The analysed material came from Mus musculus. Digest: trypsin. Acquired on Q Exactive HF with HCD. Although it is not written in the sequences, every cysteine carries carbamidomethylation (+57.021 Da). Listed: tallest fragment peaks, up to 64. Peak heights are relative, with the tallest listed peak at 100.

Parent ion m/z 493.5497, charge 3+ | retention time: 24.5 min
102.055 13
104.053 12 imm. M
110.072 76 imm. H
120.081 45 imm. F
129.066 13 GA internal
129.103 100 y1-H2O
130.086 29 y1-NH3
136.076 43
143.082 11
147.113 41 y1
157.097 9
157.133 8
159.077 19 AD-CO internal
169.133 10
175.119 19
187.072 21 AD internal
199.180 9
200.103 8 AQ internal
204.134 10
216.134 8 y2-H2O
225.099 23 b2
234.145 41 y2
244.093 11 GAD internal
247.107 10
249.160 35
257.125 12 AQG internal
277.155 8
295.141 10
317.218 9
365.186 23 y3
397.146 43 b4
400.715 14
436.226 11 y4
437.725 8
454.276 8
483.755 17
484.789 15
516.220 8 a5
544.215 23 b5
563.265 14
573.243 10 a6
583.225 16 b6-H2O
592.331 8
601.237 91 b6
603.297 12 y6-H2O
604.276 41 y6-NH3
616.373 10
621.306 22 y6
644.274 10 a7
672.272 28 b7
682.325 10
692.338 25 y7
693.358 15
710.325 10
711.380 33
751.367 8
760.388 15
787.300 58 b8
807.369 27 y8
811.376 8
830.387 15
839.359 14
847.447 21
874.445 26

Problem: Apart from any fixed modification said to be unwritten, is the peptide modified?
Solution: Nope.

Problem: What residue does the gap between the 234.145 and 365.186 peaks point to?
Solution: Peak-to-peak difference 131.041; matches methionine (M), residue mass 131.040.

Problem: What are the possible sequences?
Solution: HSGDFGADAQGAMSK
Confidence: 99%
Another precursor seems to contribute: LYEQHLGK, 2+, precursor 494.27. Ions: y2 204.134, b2 277.155, y3 317.218, y4 454.276, y6 711.380, y7 874.445